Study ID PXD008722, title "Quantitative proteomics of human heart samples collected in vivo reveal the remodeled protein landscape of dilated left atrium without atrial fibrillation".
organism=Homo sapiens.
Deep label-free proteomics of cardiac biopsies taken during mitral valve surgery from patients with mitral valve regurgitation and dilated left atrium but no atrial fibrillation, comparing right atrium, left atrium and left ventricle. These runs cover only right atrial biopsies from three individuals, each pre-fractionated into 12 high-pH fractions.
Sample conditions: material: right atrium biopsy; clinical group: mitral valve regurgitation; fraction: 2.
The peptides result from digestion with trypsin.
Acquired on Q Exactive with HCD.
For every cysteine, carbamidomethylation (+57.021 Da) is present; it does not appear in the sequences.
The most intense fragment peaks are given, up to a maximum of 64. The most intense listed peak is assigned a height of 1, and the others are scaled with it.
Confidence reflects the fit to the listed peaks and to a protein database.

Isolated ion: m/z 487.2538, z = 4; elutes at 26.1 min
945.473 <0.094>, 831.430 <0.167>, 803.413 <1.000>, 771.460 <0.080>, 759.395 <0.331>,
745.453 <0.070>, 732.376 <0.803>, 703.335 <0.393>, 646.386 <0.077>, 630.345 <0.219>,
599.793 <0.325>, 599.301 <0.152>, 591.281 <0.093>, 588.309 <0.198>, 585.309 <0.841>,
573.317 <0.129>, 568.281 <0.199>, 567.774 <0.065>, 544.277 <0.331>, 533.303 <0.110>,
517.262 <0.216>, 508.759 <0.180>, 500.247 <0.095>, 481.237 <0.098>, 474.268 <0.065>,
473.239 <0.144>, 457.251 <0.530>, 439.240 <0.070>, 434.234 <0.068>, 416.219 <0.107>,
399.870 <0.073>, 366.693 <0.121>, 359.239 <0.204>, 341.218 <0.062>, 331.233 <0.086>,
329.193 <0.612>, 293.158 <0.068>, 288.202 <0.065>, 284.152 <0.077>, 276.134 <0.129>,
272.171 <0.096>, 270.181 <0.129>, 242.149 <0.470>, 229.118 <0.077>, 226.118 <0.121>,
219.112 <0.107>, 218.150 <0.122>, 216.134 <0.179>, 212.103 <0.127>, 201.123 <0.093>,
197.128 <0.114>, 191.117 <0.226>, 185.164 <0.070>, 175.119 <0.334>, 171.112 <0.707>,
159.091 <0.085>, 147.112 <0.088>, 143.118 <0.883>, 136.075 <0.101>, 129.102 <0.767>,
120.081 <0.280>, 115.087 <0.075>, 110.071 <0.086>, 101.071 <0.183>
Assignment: SKVSDLTQAANKN(deam)NDALR [fairly confident, 95%]
Monoisotopic mass: 1944.9865 Da | Precursor error: -0.2 ppm | Bond coverage: 13 of 17 | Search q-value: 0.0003 | Protein: Desmin (DES, P17661) | Residues: 298-315 | Taxon: Homo sapiens
Identified fragments: 101.071 Imm-Q, 175.119 y1, 216.134 b2, 288.202 y2, 359.239 y3, 416.219 y7^2+, 473.239 y8^2+, 474.268 y4, 500.247 y9-NH3^2+, 508.759 y9^2+, 517.262 b5, 544.277 y10^2+, 588.309 y5, 599.301 y11-H2O^2+, 599.793 y11-NH3^2+, 630.345 b6, 703.335 y6, 831.430 y7, 945.473 y8